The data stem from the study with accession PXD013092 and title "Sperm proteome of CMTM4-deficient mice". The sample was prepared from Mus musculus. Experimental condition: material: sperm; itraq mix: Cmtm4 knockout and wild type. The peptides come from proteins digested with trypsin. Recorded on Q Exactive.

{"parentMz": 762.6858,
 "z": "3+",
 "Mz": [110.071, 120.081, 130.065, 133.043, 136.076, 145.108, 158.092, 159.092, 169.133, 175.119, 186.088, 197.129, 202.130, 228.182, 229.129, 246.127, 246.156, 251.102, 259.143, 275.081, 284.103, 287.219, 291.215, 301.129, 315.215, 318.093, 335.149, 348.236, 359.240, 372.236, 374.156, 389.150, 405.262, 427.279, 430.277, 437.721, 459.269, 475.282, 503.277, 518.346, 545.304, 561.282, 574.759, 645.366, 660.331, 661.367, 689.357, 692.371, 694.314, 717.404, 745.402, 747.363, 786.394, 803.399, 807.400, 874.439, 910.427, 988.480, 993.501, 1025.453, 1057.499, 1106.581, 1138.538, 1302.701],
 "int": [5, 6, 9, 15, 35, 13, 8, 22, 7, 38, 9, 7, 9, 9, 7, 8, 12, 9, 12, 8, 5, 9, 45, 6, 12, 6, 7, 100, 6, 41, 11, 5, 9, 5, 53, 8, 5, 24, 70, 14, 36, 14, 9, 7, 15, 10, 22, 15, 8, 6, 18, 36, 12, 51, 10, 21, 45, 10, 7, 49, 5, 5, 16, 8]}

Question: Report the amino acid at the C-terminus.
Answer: R (arginine).

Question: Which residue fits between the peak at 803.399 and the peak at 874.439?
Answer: The residue matching the gap of 71.040 is alanine (A), residue mass 71.037.

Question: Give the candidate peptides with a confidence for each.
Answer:
- [+144.1021]-GIGMWNANC[+57.0215]LDYSDDALAR [very strong]

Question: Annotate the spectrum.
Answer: y1 = 175.119, y2 = 246.156, y3 = 359.240, y4 = 430.277, y5 = 545.304, y6 = 660.331, y7 = 747.363, y8 = 910.427, y9 = 1025.453, y10 = 1138.538, b1 = 202.130, b2 = 315.215, b3 = 372.236, b4 = 503.277, b5 = 689.357, b6 = 803.399, b7 = 874.439, b8 = 988.480, y1-NH3 = 158.092, y2-NH3 = 229.129, a2 = 287.219, a4 = 475.282, NA internal = 186.088, YS internal = 251.102, NC[+57.0215] internal = 275.081, WN internal = 301.129, SDD internal = 318.093, C[+57.0215]LD internal = 389.150, imm C(cam) = 133.043, imm Y = 136.076, imm W = 159.092, cleaved tag = 145.108